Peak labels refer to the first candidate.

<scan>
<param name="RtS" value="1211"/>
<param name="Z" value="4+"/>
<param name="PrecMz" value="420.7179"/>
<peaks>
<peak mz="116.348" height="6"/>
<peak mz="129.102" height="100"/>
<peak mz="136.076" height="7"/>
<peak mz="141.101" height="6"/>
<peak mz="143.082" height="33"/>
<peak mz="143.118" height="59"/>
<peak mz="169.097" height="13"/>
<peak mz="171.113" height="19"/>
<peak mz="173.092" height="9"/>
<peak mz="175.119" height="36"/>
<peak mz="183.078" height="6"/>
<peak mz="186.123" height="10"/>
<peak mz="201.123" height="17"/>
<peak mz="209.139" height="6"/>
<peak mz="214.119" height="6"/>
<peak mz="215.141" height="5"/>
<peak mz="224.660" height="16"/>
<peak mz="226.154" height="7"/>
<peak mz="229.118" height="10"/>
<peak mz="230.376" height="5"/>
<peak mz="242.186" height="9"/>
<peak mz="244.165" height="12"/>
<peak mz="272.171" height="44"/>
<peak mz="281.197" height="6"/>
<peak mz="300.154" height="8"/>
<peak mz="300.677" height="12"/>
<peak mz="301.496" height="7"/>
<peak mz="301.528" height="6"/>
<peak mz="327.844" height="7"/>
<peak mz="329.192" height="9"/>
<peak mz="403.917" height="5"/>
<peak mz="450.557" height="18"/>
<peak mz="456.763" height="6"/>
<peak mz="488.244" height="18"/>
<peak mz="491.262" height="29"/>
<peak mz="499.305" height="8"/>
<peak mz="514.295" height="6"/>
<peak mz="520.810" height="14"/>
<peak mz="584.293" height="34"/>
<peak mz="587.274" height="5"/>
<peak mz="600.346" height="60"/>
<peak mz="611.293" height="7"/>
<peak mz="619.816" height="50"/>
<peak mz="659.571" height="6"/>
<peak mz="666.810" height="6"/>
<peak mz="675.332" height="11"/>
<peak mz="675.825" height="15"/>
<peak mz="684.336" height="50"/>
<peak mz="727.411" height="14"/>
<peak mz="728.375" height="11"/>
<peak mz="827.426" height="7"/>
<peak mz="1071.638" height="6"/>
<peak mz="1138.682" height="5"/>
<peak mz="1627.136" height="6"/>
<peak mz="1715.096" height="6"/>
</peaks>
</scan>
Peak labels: 684.336: y12++, 619.816: y11++, 175.119: y1, 584.293: y10++, 143.082: b2, 491.262: y8++, 488.244: y4, 675.825: y12-NH3++, 675.332: y12-H2O++, 728.375: y6-NH3, 186.123: a3, 300.154: internal AVE, 827.426: y7-NH3, 611.293: y11-NH3++, 327.844: y8+++, 214.119: b3
Rank 1: AAAVEAGEHVTRPSER, probability 0.99
PTMs: none; Formula: C69H114N24O25; Monoisotopic mass: 1678.8387 Da; Intensity explained: 37%; Backbone bonds with an ion: 8 of 15; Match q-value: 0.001; Species: Streptomyces peucetius; Measured neutral mass: 1678.842 Da; Order taken from the database: G7-E8, H9-R12, P13-E15

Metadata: The sample derives from Streptomyces peucetius subsp. caesius. Cleavage enzyme: trypsin. Spectra were recorded on Q Exactive HF using HCD fragmentation.